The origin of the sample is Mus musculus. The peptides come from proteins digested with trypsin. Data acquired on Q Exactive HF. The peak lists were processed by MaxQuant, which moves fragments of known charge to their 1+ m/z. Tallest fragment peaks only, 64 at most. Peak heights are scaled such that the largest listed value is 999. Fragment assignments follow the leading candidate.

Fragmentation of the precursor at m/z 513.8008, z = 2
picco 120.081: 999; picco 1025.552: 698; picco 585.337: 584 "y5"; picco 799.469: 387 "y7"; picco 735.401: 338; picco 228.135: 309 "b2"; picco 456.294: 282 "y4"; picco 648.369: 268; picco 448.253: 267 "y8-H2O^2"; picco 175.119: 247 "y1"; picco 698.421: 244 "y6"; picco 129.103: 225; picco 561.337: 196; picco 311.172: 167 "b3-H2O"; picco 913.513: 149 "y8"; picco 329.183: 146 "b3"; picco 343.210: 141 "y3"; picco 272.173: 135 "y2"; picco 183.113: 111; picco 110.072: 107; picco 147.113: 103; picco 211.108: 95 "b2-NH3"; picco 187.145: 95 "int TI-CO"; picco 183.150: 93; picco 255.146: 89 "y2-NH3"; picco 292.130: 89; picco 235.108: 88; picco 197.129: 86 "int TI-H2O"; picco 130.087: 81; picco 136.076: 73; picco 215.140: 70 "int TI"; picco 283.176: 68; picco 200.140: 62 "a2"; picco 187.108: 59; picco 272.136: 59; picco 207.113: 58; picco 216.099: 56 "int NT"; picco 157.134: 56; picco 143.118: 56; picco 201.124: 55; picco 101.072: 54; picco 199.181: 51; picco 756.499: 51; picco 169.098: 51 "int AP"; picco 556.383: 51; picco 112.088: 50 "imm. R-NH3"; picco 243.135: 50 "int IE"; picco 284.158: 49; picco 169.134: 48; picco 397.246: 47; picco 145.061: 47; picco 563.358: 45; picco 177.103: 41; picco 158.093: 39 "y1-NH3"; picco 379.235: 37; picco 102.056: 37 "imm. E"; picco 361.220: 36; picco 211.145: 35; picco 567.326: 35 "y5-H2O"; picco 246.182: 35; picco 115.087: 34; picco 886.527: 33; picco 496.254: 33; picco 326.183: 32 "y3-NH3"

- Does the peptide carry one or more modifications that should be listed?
  No reportable modification.

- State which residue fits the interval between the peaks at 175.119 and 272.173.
  The step is 97.054; proline (P) has residue mass 97.053 and matches it.

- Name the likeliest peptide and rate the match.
  INTIEIAPR
Est. probability: 99%

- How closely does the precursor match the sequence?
  The computed m/z is 513.8007; the error is therefore +0.1 ppm.

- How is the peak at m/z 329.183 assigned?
  m/z: 329.183 | Ion: b3 | Description: the first 3 residues (INT), charge 1+

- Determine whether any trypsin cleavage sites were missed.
  Zero.

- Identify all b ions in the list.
  b2 and b3.